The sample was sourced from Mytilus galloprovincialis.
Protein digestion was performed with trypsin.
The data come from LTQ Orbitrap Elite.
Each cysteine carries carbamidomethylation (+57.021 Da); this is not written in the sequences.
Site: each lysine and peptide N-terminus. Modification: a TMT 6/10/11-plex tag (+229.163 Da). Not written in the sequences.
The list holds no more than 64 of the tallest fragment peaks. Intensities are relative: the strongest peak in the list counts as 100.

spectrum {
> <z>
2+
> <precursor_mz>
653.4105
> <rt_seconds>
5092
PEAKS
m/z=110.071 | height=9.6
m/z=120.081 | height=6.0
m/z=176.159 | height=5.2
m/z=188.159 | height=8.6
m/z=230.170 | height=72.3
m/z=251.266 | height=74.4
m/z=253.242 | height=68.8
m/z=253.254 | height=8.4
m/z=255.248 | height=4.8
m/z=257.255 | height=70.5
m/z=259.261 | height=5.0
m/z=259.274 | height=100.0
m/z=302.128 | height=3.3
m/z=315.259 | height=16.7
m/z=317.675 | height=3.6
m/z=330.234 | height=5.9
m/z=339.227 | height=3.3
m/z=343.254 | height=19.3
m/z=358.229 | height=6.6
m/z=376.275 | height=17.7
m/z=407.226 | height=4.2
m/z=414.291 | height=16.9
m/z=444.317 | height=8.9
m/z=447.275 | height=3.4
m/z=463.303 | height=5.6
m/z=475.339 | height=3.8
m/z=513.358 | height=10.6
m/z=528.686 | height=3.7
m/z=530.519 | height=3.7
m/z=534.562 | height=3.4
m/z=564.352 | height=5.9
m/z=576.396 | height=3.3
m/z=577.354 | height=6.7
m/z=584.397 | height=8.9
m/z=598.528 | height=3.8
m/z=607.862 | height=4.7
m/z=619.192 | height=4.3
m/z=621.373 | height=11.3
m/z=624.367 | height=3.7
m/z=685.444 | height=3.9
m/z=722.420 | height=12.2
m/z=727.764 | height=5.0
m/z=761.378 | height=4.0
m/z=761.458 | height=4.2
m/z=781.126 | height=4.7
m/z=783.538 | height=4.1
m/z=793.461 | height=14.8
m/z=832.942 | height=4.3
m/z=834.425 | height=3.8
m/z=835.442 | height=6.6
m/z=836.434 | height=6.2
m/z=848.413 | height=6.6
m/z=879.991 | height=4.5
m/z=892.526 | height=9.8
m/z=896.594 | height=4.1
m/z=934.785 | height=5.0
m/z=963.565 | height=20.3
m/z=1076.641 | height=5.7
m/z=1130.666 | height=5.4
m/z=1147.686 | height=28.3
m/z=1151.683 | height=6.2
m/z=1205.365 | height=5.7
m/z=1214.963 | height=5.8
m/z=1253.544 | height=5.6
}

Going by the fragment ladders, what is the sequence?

The precursor sits at m/z 653.4105 with charge 2+, so the neutral mass is 1304.806 Da.

Reading the y ions from the C-terminus, with water plus a proton (19.018) as the start:
y1 376.275: +357.257 = K(+229.16)
y2 463.303: +87.028 = S
y3 564.352: +101.049 = T
y4 621.373: +57.021 = G
y5 722.420: +101.047 = T
y6 793.461: +71.041 = A
y7 892.526: +99.065 = V
y8 963.565: +71.039 = A
Step from the final y ion to the whole peptide (MH+): 342.25 = L/I with the terminal +229.16

b-ion ladder, read starting at the N-terminus, from a single proton (1.007):
b1 343.254: +342.247 = L/I with the terminal +229.16
b2 414.291: +71.037 = A
b3 513.358: +99.067 = V
b4 584.397: +71.039 = A
b5 685.444: +101.047 = T

Answer: the peptide is LAVATGTSK, with calculated mass 1304.807 Da. The masses do not tell L from I, so that choice is not read from the ladders.

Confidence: 99%
Interpreted peaks:
230.17,cleaved tag
315.26,a1
343.25,b1
376.28,y1
414.29,b2
463.30,y2
513.36,b3
564.35,y3
584.40,b4
621.37,y4
685.44,b5
722.42,y5
793.46,y6
892.53,y7
963.57,y8